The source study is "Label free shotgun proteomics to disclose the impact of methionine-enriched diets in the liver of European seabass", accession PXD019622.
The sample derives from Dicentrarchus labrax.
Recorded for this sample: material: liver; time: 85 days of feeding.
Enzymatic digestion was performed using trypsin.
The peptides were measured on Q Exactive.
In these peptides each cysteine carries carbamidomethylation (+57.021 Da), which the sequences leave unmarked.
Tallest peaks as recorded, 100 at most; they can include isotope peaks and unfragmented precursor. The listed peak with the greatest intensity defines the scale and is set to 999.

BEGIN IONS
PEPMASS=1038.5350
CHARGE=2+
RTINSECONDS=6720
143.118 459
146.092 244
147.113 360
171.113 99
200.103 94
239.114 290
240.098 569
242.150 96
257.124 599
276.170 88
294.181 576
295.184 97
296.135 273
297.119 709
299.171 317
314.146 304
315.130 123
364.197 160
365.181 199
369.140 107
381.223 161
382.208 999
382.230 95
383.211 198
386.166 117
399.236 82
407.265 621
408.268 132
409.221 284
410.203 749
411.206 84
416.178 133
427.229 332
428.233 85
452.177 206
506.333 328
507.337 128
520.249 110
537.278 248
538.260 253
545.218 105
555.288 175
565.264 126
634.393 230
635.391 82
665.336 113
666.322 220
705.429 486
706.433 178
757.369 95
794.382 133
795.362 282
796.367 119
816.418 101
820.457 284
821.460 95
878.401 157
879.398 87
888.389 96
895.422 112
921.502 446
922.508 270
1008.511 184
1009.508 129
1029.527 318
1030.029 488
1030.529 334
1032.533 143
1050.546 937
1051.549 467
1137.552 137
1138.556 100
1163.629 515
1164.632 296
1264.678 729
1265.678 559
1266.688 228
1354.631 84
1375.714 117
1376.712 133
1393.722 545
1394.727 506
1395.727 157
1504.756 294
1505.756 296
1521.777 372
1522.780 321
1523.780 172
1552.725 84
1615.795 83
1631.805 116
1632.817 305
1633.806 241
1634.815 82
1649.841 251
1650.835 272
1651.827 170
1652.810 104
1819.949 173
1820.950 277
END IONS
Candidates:
* QQGIQQETIETDAQVLFK: 0.99
Backbone bonds with an ion: 16 of 17
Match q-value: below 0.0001
Protein: Annexin (anxa5b, A0A8C4I3K7)
Organism: Dicentrarchus labrax
Order taken from the database: none
Peak identities: 1050.546 -> y(9); 410.203 -> b(4)-17; 1264.678 -> y(11); 297.119 -> b(3)-17; 407.265 -> y(3); 257.124 -> b(2); 294.181 -> y(2); 240.098 -> b(2)-17; 1265.678 -> y(11) isotope; 1393.722 -> y(12); 1163.629 -> y(10); 1394.727 -> y(12) isotope; 1030.029 -> parent-17^2; 705.429 -> y(6); 1051.549 -> y(9) isotope; 143.118 -> int GI-28; 921.502 -> y(8); 1521.777 -> y(13); 147.113 -> y(1); 1030.529 -> parent-17^2 isotope; 427.229 -> b(4); 506.333 -> y(4); 1522.780 -> y(13) isotope; 1029.527 -> parent-18^2; 299.171 -> int QGI; 1632.817 -> y(14)-17; 314.146 -> b(3); 1164.632 -> y(10) isotope; 1505.756 -> y(13)-17 isotope; 1504.756 -> y(13)-17; 239.114 -> b(2)-18; 409.221 -> b(4)-18; 820.457 -> y(7); 795.362 -> b(7)-17; 1820.950 -> y(16) isotope; 296.135 -> b(3)-18; 1650.835 -> y(14) isotope; 922.508 -> y(8) isotope; 538.260 -> b(5)-17; 1649.841 -> y(14); 537.278 -> b(5)-18; 634.393 -> y(5); 1266.688 -> y(11) 2nd isotope; 666.322 -> b(6)-17; 1008.511 -> b(9)-18; 706.433 -> y(6) isotope; 555.288 -> b(5); 1819.949 -> y(16); 1523.780 -> y(13) 2nd isotope; 1651.827 -> y(14) 2nd isotope; 1395.727 -> y(12) 2nd isotope; 1032.533 -> y(9)-18; 1137.552 -> b(10)-18; 416.178 -> int TDAQ; 794.382 -> b(7)-18; 1376.712 -> y(12)-18 isotope; 408.268 -> y(3) isotope; 1009.508 -> b(9)-18 isotope; 507.337 -> y(4) isotope; 315.130 -> int DAQ; 796.367 -> b(7)-17 isotope; 386.166 -> int QQE; 1375.714 -> y(12)-18; 665.336 -> b(6)-18; 895.422 -> b(8)-18; 816.418 -> y(14)-18^2; 1138.556 -> b(10)-18 isotope; 171.113 -> int GI; 295.184 -> y(2) isotope; 242.150 -> int IQ; 821.460 -> y(7) isotope; 200.103 -> int AQ; 276.170 -> y(2)-18; 428.233 -> b(4) isotope; 411.206 -> b(4)-17 isotope; 1552.725 -> b(14)-18; 635.391 -> y(5) isotope; 399.236 -> a(4)